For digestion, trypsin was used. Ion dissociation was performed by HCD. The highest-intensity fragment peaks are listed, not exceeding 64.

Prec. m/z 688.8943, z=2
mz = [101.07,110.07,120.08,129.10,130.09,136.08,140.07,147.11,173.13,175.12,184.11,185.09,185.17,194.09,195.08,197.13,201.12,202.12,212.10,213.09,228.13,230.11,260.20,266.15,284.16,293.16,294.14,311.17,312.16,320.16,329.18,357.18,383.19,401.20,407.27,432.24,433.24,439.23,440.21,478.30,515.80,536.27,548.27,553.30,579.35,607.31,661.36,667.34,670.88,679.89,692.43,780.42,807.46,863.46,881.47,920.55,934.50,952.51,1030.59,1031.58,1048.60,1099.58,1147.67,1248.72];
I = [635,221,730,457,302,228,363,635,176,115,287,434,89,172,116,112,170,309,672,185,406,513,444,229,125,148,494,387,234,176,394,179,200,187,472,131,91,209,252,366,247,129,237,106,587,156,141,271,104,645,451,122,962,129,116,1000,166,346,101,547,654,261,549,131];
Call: QTVQLDITAFLK (high)
Mods: none
Chemical formula: C63H105N15O19
Calculated mass: 1375.7711 Da
Precursor error: +2.1 ppm
Intensity explained: 78%
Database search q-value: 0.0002
Precursor neutral mass: 1375.774 Da
Termini: one end was not made by the enzyme
Stretches of unproven order: none
Ion assignments: a1 101.07, F immonium 120.08, y1-H2O 129.10, y1-NH3 130.09, y1 147.11, int TV-CO 173.13, int TV 201.12, a2 202.12, b2-H2O 212.10, b2-NH3 213.09, int VQ 228.13, b2 230.11, y2 260.20, b3-H2O 311.17, b3-NH3 312.16, int TAF 320.16, b3 329.18, int QLD 357.18, int DITA 401.20, y3 407.27, int ITAF 433.24, b4-H2O 439.23, b4-NH3 440.21, y4 478.30, y9-H2O++ 515.80, b5-NH3 553.30, y5 579.35, b6-H2O 667.34, p-H2O++ 679.89, y6 692.43, b7-H2O 780.42, y7 807.46, b8-H2O 881.47, y8 920.55, b9-H2O 952.51, y9-H2O 1030.59, y9-NH3 1031.58, y9 1048.60, b10-H2O 1099.58, y10 1147.67, y11 1248.72